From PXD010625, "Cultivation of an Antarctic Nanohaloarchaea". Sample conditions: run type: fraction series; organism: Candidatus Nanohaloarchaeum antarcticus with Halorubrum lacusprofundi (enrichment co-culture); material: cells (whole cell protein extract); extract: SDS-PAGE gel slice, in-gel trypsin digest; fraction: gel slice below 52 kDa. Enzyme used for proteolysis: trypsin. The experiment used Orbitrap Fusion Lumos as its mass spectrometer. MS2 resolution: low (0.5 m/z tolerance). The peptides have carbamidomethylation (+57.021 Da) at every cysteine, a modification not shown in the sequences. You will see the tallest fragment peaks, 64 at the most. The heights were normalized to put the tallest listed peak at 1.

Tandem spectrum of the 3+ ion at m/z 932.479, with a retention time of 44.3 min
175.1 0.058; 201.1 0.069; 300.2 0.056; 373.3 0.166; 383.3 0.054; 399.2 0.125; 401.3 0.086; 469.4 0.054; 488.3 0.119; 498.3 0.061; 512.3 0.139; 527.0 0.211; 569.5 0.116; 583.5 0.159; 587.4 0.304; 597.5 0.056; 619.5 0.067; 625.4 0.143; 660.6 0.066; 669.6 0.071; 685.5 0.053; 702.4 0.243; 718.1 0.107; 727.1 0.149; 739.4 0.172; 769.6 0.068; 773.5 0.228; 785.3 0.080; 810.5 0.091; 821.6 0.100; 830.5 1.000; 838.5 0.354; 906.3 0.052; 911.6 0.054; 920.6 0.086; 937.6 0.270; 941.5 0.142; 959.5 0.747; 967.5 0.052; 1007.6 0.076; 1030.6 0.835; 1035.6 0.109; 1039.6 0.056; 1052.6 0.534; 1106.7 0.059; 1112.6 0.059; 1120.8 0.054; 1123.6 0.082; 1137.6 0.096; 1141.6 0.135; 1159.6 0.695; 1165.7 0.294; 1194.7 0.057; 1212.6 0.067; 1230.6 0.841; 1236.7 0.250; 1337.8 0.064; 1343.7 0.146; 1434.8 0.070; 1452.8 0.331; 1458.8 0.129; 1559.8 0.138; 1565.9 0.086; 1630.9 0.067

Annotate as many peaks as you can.
175.1 y1; 373.3 y3; 399.2 b3; 469.4 b8²⁺; 488.3 y4; 512.3 b4; 527.0 b9²⁺; 583.5 b10²⁺; 587.4 y5; 597.5 a5; 625.4 b5; 669.6 b12²⁺; 685.5 y6-NH3; 702.4 y6; 718.1 b13-H2O²⁺; 727.1 b13²⁺; 739.4 b6; 773.5 y7; 821.6 b7-NH3; 830.5 y8; 838.5 b7; 920.6 b8-NH3; 937.6 b8; 941.5 y9-H2O; 959.5 y9; 1030.6 y10; 1035.6 b9-NH3; 1052.6 b9; 1137.6 a10; 1141.6 y11-H2O; 1159.6 y11; 1165.7 b10; 1230.6 y12; 1236.7 b11; 1337.8 b12; 1343.7 y13; 1434.8 b13-H2O; 1452.8 b13; 1458.8 y14; 1559.8 y15; 1565.9 b14; 1630.9 y16

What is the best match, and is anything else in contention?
{"FNHILNVVDLATDIAEAEGADVDVVR": "99%"}

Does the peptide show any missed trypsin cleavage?
Missed sites: 0.

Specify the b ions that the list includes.
b3, b4, b5, b6, b7, b8, b9, b10, b11, b12, b13 and b14.